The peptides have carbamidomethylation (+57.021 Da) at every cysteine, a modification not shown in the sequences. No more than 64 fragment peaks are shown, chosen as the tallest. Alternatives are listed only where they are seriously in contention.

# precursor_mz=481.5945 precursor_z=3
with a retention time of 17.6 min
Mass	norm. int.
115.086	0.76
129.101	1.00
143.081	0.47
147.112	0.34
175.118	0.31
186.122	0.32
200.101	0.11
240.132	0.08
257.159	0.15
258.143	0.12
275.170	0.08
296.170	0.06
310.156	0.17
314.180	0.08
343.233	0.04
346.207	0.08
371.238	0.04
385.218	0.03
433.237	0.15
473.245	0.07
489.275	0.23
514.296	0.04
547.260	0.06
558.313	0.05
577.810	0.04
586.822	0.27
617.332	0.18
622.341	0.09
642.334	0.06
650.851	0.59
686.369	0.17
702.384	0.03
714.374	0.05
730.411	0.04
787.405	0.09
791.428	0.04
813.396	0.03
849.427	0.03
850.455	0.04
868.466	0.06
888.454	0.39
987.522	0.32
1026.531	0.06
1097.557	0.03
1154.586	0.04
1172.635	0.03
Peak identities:
147.112	y1 +K
275.170	y2 +Q
346.207	y3 +A
433.237	y4 +S
787.405	y5 +K(bio)
888.454	y6 +T
987.522	y7 +V
558.313	y8++ +K
1172.635	y9 +G
586.822	y9++
622.341	y10++ +A
650.851	y11++ +G
686.369	y12++ +A
143.081	b2 +AA
200.101	b3 +G
129.101	y1-H2O
257.159	y2-H2O
258.143	y2-NH3
642.334	y11-NH3++
115.086	a2
186.122	int. GK
314.180	int. GAGK
Peptide call: AAGAGKVTK(bio)SAQK
Match probability: 90%
Calculated monoisotopic mass: 1441.7711 Da; Explained intensity: 76%

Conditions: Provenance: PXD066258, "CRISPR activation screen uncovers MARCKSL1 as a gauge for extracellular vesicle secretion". Source organism: Homo sapiens. Proteins were proteolysed with trypsin. Precursors were fragmented using HCD.